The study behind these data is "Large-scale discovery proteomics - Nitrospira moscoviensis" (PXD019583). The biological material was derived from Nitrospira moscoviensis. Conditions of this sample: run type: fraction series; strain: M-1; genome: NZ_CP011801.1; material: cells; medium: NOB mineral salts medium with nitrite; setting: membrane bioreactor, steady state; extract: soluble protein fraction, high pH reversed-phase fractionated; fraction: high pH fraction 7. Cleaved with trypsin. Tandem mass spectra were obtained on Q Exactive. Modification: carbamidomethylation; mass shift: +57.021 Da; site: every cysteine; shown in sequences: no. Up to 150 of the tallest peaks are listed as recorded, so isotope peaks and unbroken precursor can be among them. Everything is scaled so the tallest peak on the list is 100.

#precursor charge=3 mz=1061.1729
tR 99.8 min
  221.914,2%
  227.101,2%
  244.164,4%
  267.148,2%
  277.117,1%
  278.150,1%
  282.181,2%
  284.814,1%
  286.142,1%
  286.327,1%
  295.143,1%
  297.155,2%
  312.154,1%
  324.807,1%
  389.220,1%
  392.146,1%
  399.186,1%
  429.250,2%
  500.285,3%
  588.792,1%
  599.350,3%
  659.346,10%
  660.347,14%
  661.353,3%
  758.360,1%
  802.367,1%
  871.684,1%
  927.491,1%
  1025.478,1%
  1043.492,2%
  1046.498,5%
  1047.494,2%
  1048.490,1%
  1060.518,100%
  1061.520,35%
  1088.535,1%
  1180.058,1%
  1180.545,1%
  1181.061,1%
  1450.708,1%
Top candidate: FFEDLGIPSPDVSLDVGSGSHAFQTAEVMK isolated at M+1 (prob. 45%); else FFEDLGIPSPDVSLDVGSGSHAFQ(+0.98)TAEVMK (prob. 15%)
Deamidation and a 13C precursor both add about 1 Da.
Identified fragments, taking the likeliest candidate:
mz,ion
278.150,y2
1180.058,y23++
295.143,b2
660.347,y6-H2O
267.148,a2
286.142,DLG internal
312.154,PDV internal
392.146,FED internal
399.186,SPDV internal
661.353,y6-H2O isotope